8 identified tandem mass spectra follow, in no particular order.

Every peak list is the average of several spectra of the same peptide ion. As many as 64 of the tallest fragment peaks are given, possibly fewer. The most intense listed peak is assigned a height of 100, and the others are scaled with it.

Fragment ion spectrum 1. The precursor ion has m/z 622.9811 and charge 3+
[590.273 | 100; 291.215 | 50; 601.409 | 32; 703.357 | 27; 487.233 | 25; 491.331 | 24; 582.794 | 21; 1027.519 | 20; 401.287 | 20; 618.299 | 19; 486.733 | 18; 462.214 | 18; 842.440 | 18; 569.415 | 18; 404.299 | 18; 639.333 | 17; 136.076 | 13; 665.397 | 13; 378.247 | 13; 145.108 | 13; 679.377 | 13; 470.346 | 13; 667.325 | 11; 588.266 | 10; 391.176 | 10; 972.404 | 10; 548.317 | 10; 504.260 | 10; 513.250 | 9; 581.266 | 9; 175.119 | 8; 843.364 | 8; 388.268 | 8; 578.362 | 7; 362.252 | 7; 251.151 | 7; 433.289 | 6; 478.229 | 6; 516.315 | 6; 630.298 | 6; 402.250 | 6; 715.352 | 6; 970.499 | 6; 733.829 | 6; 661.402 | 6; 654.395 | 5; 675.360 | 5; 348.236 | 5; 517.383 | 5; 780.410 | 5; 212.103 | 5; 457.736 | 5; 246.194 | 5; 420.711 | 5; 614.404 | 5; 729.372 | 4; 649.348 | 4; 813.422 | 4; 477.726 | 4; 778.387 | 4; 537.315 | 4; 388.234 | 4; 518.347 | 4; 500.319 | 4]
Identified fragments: 175.119 (y1) | 401.287 (y3) | 516.315 (y4) | 679.377 (y5) | 842.440 (y6) | 970.499 (y7) | 1027.519 (y8) | 582.794 (y9^2) | 639.333 (y10^2) | 590.273 (b4) | 703.357 (b5) | 420.711 (b6^2) | 513.250 (b8^2) | 733.829 (b11^2) | 675.360 (a5) | 136.076 (imm. Y) | 145.108 (cleaved tag)
Best candidate: (+144.10)-IC(+57.02)GDIHGQYYDLLR (secure)
Explained intensity: 39% | Backbone bonds with an ion: 9 of 13 | Order taken from the database: I1-D4

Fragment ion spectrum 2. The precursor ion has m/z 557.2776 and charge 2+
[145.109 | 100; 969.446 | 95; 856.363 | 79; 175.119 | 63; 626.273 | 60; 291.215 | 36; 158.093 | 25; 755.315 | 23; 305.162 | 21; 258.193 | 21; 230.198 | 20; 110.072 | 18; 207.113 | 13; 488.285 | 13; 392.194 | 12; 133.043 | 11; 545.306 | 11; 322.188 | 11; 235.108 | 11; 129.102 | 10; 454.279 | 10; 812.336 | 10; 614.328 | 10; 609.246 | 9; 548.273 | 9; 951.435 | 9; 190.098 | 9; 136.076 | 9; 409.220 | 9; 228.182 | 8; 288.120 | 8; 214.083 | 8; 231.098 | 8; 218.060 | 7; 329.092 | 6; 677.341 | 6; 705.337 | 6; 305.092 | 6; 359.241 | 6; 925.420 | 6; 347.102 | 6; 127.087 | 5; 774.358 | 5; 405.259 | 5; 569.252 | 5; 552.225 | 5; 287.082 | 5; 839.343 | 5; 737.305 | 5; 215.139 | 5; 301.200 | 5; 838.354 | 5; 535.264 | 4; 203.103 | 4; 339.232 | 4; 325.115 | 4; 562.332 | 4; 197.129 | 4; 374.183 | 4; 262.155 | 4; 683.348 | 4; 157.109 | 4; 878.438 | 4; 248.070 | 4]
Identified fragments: 175.119 (y1) | 322.188 (y2) | 409.220 (y3) | 569.252 (y4) | 626.273 (y5) | 755.315 (y6) | 856.363 (y7) | 258.193 (b1) | 359.241 (b2) | 488.285 (b3) | 545.306 (b4) | 705.337 (b5) | 157.109 (y1-H2O) | 158.093 (y1-NH3) | 305.162 (y2-NH3) | 392.194 (y3-NH3) | 552.225 (y4-NH3) | 609.246 (y5-NH3) | 737.305 (y6-H2O) | 838.354 (y7-H2O) | 839.343 (y7-NH3) | 774.358 (b6-H2O) | 230.198 (a1) | 677.341 (a5) | 548.273 (precursor-H2O^2) | 203.103 (int. TE-CO) | 207.113 (int. SF-CO) | 218.060 (int. GC(+57.02)) | 231.098 (int. TE) | 235.108 (int. SF) | 248.070 (int. C(+57.02)S) | 287.082 (int. GC(+57.02)S-H2O) | 288.120 (int. TEG) | 305.092 (int. GC(+57.02)S) | 329.092 (int. EGC(+57.02)-H2O) | 347.102 (int. EGC(+57.02)) | 133.043 (imm. C(cam)) | 145.109 (cleaved tag)
Best candidate: (+144.10)-LTEGC(+57.02)SFR (secure)
Explained intensity: 68% | Backbone bonds with an ion: 7 of 7 | Order taken from the database: none

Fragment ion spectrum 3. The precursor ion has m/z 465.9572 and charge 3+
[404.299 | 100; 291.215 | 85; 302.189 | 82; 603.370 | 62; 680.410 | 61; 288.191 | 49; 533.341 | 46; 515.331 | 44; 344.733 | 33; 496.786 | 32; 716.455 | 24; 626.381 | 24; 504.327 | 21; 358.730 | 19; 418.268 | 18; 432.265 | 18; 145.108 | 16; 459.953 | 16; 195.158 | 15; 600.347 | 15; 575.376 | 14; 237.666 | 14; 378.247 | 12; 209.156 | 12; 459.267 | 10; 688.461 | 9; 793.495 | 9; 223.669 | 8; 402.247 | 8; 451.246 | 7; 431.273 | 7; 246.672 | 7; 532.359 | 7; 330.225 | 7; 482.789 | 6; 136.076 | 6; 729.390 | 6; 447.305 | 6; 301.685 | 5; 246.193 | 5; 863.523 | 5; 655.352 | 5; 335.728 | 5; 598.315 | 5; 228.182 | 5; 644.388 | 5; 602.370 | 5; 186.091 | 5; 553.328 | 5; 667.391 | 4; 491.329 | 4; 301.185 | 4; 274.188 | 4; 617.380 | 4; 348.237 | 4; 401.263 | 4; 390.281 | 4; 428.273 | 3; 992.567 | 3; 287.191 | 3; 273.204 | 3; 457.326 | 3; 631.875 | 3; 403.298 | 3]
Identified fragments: 291.215 (y1) | 404.299 (y2) | 533.341 (y3) | 680.410 (y4) | 793.495 (y5) | 209.156 (b1^2) | 237.666 (b2^2) | 603.370 (b3) | 302.189 (b3^2) | 716.455 (b4) | 358.730 (b4^2) | 863.523 (b5) | 432.265 (b5^2) | 992.567 (b6) | 496.786 (b6^2) | 553.328 (b7^2) | 273.204 (y1-H2O) | 274.188 (y1-NH3) | 515.331 (y3-H2O) | 575.376 (a3) | 688.461 (a4) | 459.953 (precursor-H2O^3) | 145.108 (cleaved tag)
Best candidate: (+144.10)-K(+144.10)GEIFELK(+144.10) (secure)
Explained intensity: 66% | Backbone bonds with an ion: 7 of 7 | Order taken from the database: none

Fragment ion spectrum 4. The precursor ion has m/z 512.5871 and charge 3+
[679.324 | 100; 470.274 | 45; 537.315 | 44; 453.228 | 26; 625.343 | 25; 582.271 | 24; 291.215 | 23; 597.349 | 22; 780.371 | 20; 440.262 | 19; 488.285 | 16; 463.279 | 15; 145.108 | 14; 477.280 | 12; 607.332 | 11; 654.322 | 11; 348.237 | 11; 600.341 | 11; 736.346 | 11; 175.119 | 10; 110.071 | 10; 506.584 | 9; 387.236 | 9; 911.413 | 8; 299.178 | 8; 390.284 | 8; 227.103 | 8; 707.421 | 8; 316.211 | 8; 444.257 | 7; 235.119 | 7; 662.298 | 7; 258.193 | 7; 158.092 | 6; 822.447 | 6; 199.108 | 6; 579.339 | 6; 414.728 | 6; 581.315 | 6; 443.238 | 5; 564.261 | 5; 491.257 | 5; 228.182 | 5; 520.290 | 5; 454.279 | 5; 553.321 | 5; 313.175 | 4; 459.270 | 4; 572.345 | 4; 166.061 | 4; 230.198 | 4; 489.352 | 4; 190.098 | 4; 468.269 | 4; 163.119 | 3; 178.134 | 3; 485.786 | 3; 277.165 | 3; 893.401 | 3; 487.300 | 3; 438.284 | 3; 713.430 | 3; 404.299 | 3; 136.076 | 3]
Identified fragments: 175.119 (y1) | 453.228 (y3) | 582.271 (y4) | 679.324 (y5) | 780.371 (y6) | 911.413 (y7) | 258.193 (b1) | 387.236 (b2) | 488.285 (b3) | 625.343 (b4) | 313.175 (b4^2) | 158.092 (y1-NH3) | 564.261 (y4-H2O) | 662.298 (y5-NH3) | 893.401 (y7-H2O) | 470.274 (b3-H2O) | 607.332 (b4-H2O) | 230.198 (a1) | 597.349 (a4) | 506.584 (precursor-H2O^3) | 199.108 (int. TP) | 227.103 (int. PE) | 110.071 (imm. H) | 145.108 (cleaved tag)
Best candidate: (+144.10)-LETHMTPEMFR (secure)
Explained intensity: 56% | Backbone bonds with an ion: 9 of 10 | Order taken from the database: M9-F10

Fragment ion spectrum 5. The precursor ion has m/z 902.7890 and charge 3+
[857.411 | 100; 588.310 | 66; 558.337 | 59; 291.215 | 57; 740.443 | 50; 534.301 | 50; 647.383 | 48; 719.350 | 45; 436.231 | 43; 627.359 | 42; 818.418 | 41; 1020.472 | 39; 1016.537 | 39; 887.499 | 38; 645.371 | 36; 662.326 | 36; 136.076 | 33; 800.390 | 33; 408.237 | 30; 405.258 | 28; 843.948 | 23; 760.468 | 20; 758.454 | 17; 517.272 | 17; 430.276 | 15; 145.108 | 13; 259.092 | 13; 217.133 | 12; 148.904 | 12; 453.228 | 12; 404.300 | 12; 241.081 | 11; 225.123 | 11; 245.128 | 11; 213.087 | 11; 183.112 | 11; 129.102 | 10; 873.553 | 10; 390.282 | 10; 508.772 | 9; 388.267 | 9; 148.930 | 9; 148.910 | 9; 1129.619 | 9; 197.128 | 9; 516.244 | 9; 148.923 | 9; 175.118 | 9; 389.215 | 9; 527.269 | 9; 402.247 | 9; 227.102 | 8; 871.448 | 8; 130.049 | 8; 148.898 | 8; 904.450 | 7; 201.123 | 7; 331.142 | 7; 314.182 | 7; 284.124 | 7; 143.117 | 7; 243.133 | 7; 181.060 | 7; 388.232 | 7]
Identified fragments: 175.118 (y1) | 389.215 (y3) | 517.272 (y4) | 588.310 (y5) | 800.390 (y7) | 857.411 (y8) | 1020.472 (y9) | 430.276 (b3) | 558.337 (b4) | 645.371 (b5) | 758.454 (b6) | 887.499 (b7) | 1016.537 (b8) | 1129.619 (b9) | 627.359 (b5-H2O) | 740.443 (b6-H2O) | 183.112 (int. SI-H2O) | 201.123 (int. SI) | 213.087 (int. PD) | 225.123 (int. IE-H2O) | 241.081 (int. EE-H2O) | 243.133 (int. IE) | 259.092 (int. EE) | 284.124 (int. PDA) | 331.142 (int. C(+57.02)AV) | 136.076 (imm. Y) | 145.108 (cleaved tag)
Best candidate: (+144.10)-ITAQSIEELC(+57.02)AVNLYGPDAQVDR (secure)
Explained intensity: 52% | Backbone bonds with an ion: 14 of 22 | Order taken from the database: I1-A3, C10-L14, P17-D18, V21-D22

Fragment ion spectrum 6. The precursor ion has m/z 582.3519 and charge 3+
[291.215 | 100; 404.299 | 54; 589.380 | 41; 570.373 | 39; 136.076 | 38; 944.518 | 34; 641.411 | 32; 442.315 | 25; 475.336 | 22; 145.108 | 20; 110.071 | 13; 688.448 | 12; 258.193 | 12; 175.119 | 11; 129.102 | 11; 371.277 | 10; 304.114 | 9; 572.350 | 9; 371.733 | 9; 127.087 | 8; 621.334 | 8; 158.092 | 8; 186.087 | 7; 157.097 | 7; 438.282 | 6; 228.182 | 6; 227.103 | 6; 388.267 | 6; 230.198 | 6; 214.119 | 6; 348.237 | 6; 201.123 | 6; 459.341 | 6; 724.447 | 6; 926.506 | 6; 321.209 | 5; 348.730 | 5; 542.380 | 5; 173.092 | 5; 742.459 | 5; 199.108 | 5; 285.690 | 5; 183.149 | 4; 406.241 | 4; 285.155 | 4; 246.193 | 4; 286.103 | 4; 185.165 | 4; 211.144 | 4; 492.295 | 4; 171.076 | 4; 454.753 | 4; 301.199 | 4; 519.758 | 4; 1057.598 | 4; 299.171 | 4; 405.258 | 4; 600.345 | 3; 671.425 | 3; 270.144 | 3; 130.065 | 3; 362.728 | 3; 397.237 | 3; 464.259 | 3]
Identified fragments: 291.215 (y1) | 404.299 (y2) | 475.336 (y3) | 589.380 (y4) | 688.448 (y5) | 258.193 (b1) | 371.277 (b2) | 442.315 (b3) | 570.373 (b4) | 641.411 (b5) | 742.459 (b6) | 944.518 (b8) | 1057.598 (b9) | 572.350 (y4-NH3) | 671.425 (y5-NH3) | 724.447 (b6-H2O) | 926.506 (b8-H2O) | 230.198 (a1) | 542.380 (a4) | 158.092 (int. NA-CO) | 173.092 (int. AT) | 186.087 (int. NA) | 214.119 (int. VN) | 285.155 (int. VNA) | 286.103 (int. TSD-H2O) | 299.171 (int. NAI) | 304.114 (int. TSD) | 145.108 (cleaved tag)
Best candidate: (+144.10)-ILAQATSDLVNAIK(+144.10) (secure)
Explained intensity: 68% | Backbone bonds with an ion: 12 of 13 | Order taken from the database: S7-D8

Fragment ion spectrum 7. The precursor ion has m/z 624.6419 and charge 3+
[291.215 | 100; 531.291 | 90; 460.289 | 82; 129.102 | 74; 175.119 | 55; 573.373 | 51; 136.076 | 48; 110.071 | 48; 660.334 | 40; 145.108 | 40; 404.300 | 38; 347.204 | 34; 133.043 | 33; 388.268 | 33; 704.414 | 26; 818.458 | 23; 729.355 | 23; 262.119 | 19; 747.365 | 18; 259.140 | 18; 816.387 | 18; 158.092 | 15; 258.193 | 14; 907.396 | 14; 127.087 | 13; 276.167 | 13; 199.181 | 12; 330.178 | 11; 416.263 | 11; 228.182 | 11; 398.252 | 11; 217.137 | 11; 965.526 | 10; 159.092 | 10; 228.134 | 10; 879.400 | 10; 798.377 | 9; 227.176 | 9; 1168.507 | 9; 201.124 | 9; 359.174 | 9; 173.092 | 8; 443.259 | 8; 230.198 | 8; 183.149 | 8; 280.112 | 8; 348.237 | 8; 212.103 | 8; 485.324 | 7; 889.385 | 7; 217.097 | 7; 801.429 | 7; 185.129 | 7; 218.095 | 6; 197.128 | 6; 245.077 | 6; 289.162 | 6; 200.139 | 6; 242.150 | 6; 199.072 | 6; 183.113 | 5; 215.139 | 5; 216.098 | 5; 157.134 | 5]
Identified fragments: 175.119 (y1) | 276.167 (y2) | 347.204 (y3) | 460.289 (y4) | 573.373 (y5) | 704.414 (y6) | 818.458 (y7) | 965.526 (y8) | 258.193 (b1) | 416.263 (b3) | 531.291 (b4) | 660.334 (b5) | 747.365 (b6) | 907.396 (b7) | 1168.507 (b9) | 158.092 (y1-NH3) | 259.140 (y2-NH3) | 330.178 (y3-NH3) | 443.259 (y4-NH3) | 801.429 (y7-NH3) | 398.252 (b3-H2O) | 729.355 (b6-H2O) | 889.385 (b7-H2O) | 230.198 (a1) | 388.268 (a3) | 879.400 (a7) | 157.134 (int. LA-CO) | 173.092 (int. AT) | 185.129 (int. LA) | 199.181 (int. IL-CO) | 227.176 (int. IL) | 245.077 (int. DE) | 262.119 (int. FN) | 359.174 (int. NMI) | 133.043 (imm. C(cam)) | 145.108 (cleaved tag)
Best candidate: (+144.10)-LGTDESC(+57.02)FNMILATR (secure)
Explained intensity: 61% | Backbone bonds with an ion: 13 of 14 | Order taken from the database: G2-T3

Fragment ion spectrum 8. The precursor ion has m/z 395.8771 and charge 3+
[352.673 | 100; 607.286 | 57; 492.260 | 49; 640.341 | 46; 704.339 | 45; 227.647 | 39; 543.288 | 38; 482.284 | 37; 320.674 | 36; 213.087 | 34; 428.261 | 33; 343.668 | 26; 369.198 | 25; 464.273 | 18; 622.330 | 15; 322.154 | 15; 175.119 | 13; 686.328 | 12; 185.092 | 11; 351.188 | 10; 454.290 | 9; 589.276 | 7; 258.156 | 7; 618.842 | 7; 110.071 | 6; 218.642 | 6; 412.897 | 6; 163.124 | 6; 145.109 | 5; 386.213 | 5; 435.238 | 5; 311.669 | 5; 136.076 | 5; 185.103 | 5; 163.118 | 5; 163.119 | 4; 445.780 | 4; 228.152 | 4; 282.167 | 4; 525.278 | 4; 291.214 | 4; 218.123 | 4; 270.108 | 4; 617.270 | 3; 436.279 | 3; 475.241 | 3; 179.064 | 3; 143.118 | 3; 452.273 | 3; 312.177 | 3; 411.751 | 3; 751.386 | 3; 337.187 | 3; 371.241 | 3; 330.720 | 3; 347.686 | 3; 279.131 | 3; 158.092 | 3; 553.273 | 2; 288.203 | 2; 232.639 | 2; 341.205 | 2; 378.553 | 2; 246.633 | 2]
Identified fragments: 175.119 (y1) | 322.154 (y2) | 435.238 (y3) | 218.123 (y3^2) | 492.260 (y4) | 246.633 (y4^2) | 607.286 (y5) | 704.339 (y6) | 352.673 (y6^2) | 282.167 (b1) | 369.198 (b2) | 185.103 (b2^2) | 482.284 (b3) | 347.686 (b5^2) | 751.386 (b6) | 158.092 (y1-NH3) | 258.156 (y2-CH4SO) | 371.241 (y3-CH4SO) | 428.261 (y4-CH4SO) | 543.288 (y5-CH4SO) | 589.276 (y5-H2O) | 640.341 (y6-CH4SO) | 686.328 (y6-H2O) | 320.674 (y6-CH4SO^2) | 343.668 (y6-H2O^2) | 351.188 (b2-H2O) | 464.273 (b3-H2O) | 232.639 (b3-H2O^2) | 341.205 (a2) | 454.290 (a3) | 185.092 (int. PD-CO) | 213.087 (int. PD) | 270.108 (int. PDG) | 110.071 (imm. H) | 145.109 (cleaved tag)
Best candidate: (+144.10)-HSLPDGLM(+15.99)R (secure)
Explained intensity: 81% | Backbone bonds with an ion: 8 of 8 | Order taken from the database: none

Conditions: organism=Plasmodium falciparum. The data were collected using HCD fragmentation.